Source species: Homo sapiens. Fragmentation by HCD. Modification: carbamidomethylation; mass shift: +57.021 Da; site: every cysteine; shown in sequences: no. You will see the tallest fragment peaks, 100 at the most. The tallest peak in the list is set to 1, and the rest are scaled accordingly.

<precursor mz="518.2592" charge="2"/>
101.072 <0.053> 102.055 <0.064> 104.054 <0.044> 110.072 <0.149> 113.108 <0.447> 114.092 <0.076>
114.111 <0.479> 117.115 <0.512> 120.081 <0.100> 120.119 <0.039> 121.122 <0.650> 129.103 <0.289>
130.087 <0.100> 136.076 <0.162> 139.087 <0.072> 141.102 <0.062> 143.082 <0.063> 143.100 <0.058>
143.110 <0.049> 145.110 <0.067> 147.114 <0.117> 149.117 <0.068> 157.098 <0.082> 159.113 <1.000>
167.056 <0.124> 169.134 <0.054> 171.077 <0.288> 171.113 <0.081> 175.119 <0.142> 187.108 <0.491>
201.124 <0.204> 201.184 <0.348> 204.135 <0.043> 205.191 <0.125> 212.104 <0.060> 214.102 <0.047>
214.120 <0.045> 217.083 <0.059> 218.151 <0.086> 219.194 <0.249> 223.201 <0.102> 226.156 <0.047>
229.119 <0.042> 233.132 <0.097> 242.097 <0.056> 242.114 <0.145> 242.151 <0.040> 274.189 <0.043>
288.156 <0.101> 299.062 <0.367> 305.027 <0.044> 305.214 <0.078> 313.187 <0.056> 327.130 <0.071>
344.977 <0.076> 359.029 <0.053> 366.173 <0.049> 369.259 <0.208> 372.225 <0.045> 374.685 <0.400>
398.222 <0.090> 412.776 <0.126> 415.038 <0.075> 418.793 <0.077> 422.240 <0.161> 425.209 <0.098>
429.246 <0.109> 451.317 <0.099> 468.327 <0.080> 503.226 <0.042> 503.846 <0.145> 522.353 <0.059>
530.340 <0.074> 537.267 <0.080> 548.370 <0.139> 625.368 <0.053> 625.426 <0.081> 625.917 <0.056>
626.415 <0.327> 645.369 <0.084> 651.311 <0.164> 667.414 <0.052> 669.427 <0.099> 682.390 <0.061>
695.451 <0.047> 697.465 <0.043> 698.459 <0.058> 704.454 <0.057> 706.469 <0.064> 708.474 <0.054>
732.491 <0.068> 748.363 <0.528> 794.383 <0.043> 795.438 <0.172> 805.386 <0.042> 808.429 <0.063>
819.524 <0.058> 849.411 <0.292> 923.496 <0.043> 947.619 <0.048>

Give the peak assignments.
147.114: y1 | 218.151: y2 | 422.240: y4 | 537.267: y5 | 651.311: y6 | 748.363: y7 | 374.685: y7++ | 849.411: y8 | 425.209: y8++ | 187.108: b2 | 288.156: b3 | 129.103: y1-H2O | 130.087: y1-NH3 | 201.124: y2-NH3 | 366.173: y7-NH3++ | 159.113: a2 | 327.130: int(PND) | 120.081: Imm-F

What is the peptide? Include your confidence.
SVTPNDGFAK (very high, 99%)

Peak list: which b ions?
b2 and b3.